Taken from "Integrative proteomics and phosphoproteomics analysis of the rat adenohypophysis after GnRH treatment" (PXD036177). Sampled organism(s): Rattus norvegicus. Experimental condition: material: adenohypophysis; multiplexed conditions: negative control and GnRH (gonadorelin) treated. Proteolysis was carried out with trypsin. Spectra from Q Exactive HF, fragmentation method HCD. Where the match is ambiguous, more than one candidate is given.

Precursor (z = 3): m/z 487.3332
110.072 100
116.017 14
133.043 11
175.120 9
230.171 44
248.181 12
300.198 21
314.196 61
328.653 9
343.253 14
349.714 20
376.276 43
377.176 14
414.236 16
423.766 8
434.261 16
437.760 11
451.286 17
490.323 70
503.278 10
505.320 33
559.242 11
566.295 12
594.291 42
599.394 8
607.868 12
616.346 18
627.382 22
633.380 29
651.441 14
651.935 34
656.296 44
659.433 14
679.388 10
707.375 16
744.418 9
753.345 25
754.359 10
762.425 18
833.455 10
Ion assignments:
cleaved tag: 230.171
y1: 376.276
y4: 659.433
Ranked matches:
1. [TMT6plex]-TLK[TMT6plex]PSVK[TMT6plex]: likely, 70%
2. [TMT6plex]-TK[TMT6plex]IPVSK[TMT6plex]: long shot, 15%
The fragments do not clearly separate these candidates.
Observed mass: 1458.978 Da
Probably mixed in: [TMT6plex]-GFC[Carbamidomethyl]LPPHC[Carbamidomethyl]SR, 3+, precursor 487.24. Ions: y1 175.120, b2 434.261, y4 559.242, b3 594.291, y5 656.296, b4 707.375, y6 753.345